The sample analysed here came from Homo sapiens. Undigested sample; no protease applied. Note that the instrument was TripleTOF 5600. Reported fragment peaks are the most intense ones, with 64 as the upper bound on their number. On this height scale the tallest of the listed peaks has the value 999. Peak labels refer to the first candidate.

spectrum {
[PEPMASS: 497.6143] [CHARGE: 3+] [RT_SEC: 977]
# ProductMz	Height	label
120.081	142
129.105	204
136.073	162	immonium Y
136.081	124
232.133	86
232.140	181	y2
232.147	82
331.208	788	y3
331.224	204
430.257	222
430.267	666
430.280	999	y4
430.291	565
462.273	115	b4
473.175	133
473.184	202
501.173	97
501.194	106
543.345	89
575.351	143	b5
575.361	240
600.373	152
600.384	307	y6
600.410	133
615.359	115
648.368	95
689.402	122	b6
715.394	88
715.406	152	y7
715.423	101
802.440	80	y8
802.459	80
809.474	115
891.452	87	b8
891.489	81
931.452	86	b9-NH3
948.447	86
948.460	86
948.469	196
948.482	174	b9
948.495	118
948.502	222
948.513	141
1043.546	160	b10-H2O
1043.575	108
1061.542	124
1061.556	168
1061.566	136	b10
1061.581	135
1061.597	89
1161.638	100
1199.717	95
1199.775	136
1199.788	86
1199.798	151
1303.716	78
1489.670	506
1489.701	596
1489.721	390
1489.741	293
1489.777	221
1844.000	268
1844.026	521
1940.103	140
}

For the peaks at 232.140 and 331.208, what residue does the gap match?
The distance between the peaks is 99.068, which fits the residue mass of valine (V), 99.068.

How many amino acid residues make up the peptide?
14 residues in total.

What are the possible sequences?
KYLGINSDGLVVGR
ID confidence: firm, 99%

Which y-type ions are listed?
y2, y3, y4, y6, y7 and y8.

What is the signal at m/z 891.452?
You are looking at b8 at m/z 891.452, which corresponds to the first 8 residues (KYLGINSD), charge 1+.